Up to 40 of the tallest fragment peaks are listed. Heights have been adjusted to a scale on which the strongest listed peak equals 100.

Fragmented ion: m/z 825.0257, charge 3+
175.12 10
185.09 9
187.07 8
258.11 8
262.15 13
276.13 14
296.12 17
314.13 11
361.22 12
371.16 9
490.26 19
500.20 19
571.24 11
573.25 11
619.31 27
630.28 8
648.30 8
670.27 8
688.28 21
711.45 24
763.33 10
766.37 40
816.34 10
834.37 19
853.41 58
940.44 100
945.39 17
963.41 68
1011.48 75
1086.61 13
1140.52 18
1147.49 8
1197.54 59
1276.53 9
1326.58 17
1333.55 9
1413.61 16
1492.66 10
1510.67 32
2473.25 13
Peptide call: FQDKEDAEPSEGEASSFEEVSR (prob. 0.99)
Modified residues: none
Elemental formula: C103H153N27O44
Monoisotopic mass: 2472.0565 Da
Error: -0.5 ppm
Explained intensity: 88%
Backbone bonds with an ion: 18 of 21
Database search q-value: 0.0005
Source protein: Coronin (SMACR_02227, A0A8S8ZN49)
Residues: 471-492
Order not shown by the fragments: F1-Q2, D3-E5
Identified fragments: {"175.12": "y1", "185.09": "PS internal", "187.07": "DA internal", "258.11": "GEA internal", "262.15": "y2", "276.13": "b2", "296.12": "EPS-H2O internal", "314.13": "EPS internal", "361.22": "y3", "371.16": "PSEG internal", "490.26": "y4", "500.20": "PSEGE internal", "571.24": "PSEGEA internal", "619.31": "y5", "648.30": "b5", "763.33": "b6", "766.37": "y6", "834.37": "b7", "853.41": "y7", "940.44": "y8", "945.39": "b8-H2O", "963.41": "b8", "1011.48": "y9", "1140.52": "y10", "1147.49": "b10", "1197.54": "y11", "1276.53": "b11", "1326.58": "y12", "1333.55": "b12", "1413.61": "y13", "1492.66": "y14-H2O", "1510.67": "y14"}

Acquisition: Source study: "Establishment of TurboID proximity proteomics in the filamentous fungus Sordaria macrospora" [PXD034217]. The material is from Sordaria macrospora. Experimental condition: material: mycelium; medium: Sordaria Westergaard's medium with 50 nM biotin and 40 mg/L arginine; time: 4 days growth; treatment: biotin boost 10 µM, 30 min; extract: biotin affinity purification (Strep-Tactin). The protease here was trypsin. Instrument | Q Exactive HF. Fragment peaks have been charge-reduced to 1+ wherever their charge could be determined.